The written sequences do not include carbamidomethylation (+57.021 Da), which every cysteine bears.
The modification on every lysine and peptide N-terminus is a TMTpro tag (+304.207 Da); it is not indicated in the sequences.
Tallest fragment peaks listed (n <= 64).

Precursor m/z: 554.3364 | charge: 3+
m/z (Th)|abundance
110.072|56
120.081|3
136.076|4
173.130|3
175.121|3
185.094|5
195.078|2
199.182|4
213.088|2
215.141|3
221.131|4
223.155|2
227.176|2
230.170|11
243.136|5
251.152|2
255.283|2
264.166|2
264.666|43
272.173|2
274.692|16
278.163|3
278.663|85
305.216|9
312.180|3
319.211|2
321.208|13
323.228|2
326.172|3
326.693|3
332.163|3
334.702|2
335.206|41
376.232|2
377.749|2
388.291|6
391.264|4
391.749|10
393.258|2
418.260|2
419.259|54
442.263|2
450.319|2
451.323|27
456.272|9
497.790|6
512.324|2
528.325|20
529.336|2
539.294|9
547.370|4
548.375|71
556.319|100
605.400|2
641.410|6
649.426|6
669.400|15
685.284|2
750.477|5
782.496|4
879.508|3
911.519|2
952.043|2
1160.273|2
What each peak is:
- 451.32: y(1) +K
- 548.38: y(2) +P
- 274.69: y(2)^2
- 649.43: y(3) +T
- 750.48: y(4) +T
- 879.51: y(5) +E
- 419.26: b(1) +N
- 556.32: b(2) +H
- 278.66: b(2)^2
- 669.40: b(3) +L
- 335.21: b(3)^2
- 782.50: b(4) +L
- 391.75: b(4)^2
- 456.27: b(5)^2 +E
- 539.29: b(2)-NH3
- 326.69: b(3)-NH3^2
- 497.79: b(6)-H2O^2
- 391.26: a(1)
- 528.33: a(2)
- 641.41: a(3)
- 199.18: int LL-CO
- 215.14: int LE-CO
- 223.16: int HL-CO
- 227.18: int LL
- 243.14: int LE
- 251.15: int HL
- 110.07: imm. H
- 305.22: intact tag
First choice: NHLLETTPK (0.99)
Modified residues: only the fixed ones
Formula: C62[13C]14H127N15[15N]4O21
Calculated monoisotopic mass: 1659.9805 Da
Share of listed intensity explained: 79%
Backbone bonds with an ion: 8 of 8
From protein: Serine/threonine-protein kinase TAO1 (Taok1, Q5F2E8)
Protein positions: 742-750
Protein's organism: Mus musculus

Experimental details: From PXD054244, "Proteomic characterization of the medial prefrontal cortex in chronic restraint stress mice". The sample is from Mus musculus. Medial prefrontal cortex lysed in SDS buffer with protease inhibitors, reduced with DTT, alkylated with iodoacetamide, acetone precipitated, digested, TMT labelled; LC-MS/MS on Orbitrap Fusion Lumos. Experimental condition: material: medial prefrontal cortex. The peptides result from digestion with trypsin. MS instrument: Orbitrap Fusion Lumos.